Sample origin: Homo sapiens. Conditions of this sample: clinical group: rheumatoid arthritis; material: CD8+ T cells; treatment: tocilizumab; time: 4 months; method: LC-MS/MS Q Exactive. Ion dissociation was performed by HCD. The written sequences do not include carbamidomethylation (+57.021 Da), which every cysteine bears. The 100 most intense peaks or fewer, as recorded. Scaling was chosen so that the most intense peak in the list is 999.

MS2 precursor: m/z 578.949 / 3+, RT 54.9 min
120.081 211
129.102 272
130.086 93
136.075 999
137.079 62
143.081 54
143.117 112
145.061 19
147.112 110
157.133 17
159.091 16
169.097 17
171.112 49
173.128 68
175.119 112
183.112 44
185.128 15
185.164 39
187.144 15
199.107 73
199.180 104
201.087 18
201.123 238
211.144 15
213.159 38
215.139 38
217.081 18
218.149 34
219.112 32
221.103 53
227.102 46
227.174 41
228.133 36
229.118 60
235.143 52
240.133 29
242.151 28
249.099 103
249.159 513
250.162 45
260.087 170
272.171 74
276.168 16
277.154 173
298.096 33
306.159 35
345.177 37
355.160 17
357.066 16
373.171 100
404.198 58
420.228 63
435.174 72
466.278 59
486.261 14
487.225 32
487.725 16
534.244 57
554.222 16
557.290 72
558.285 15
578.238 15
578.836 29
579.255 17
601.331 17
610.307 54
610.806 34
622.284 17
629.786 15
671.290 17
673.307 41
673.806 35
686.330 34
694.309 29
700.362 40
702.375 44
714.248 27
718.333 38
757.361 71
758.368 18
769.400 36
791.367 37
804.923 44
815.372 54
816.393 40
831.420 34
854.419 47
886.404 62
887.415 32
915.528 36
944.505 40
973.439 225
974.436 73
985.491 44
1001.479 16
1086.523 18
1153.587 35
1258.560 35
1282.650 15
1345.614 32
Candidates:
1) YLLSGDISEAEHCLK (firm, 99%)
PTMs: only the fixed ones
Calculated mass: 1733.8294 Da
Explained intensity: 62%
Protein match: Programmed cell death protein 4 (PDCD4, Q53EL6)
Position in protein: 338-352
Organism: Homo sapiens
Order taken from the database: Y1-L2, G5-D6, C13-L14
Peak labels:
mz,ion
136.08,Y immonium
249.16,a2
129.10,y1-H2O
201.12,LS internal
973.44,y8
277.15,b2
260.09,SGD internal
147.11,y1
199.18,LL-CO internal
373.17,LSGD internal
130.09,y1-NH3
974.44,y8 iso1
557.29,y4
757.36,y6
173.13,LS-CO internal
420.23,y3
137.08,Y immonium iso1
886.40,y7
229.12,DI internal
250.16,a2 iso1
183.11,LS-H2O internal
673.31,y12++
227.17,LL internal
673.81,y12++ iso1
1258.56,y11
831.42,b8-H2O
686.33,y5
298.10,HC internal
1345.61,y12
887.42,y7 iso1
487.23,y8++
145.06,SG internal
201.09,EA internal
758.37,y6 iso1
217.08,SE internal
1086.52,y9
487.73,y8++ iso1
629.79,y11++